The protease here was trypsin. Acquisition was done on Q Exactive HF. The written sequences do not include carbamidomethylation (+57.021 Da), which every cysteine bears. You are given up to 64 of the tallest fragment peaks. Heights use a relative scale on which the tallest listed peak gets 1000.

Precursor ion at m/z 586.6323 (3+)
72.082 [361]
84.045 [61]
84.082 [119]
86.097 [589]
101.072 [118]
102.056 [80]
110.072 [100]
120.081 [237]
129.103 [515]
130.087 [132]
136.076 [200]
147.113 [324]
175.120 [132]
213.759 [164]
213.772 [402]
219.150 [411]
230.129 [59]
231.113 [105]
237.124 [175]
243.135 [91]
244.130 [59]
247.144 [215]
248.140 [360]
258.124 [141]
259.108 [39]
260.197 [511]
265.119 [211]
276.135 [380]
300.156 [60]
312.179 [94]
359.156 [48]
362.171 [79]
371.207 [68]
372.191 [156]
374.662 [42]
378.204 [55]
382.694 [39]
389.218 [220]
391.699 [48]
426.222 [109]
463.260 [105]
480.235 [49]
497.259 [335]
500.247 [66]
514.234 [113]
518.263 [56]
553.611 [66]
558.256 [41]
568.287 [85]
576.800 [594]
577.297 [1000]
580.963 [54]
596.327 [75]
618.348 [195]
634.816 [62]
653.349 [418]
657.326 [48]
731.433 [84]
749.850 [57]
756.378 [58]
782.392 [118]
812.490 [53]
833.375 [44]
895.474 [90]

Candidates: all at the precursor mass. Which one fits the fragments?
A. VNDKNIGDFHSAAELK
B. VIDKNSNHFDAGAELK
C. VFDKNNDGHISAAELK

Answer: C
The number of matched b and y ions is 5 for A, 3 for B and 12 for C.

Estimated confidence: secure
Identified fragments: 72.082: immonium V; 84.045: immonium E-H2O; 84.082: immonium K-NH3; 86.097: immonium L/I; 102.056: immonium E; 110.072: immonium H; 120.081: immonium F; 129.103: y1-H2O; 130.087: y1-NH3; 147.113: y1; 219.150: a2; 237.124: b4-NH3²⁺; 247.144: b2; 260.197: y2; 359.156: internal SAAE; 362.171: b3; 463.260: y9²⁺; 514.234: b9²⁺; 553.611: y15³⁺; 580.963: precursor-NH3³⁺; 618.348: y6; 634.816: y12²⁺; 731.433: y7; 749.850: b14²⁺; 756.378: y14²⁺; 833.375: b7
Probable second peptide in the scan: QFLEGVANHR/2 at m/z 585.80, with 175.120: y1; 276.135: b2; 312.179: y2; 389.218: b3; 426.222: y3; 497.259: y4; 518.263: b4; 596.327: y5; 653.349: y6; 782.392: y7; 895.474: y8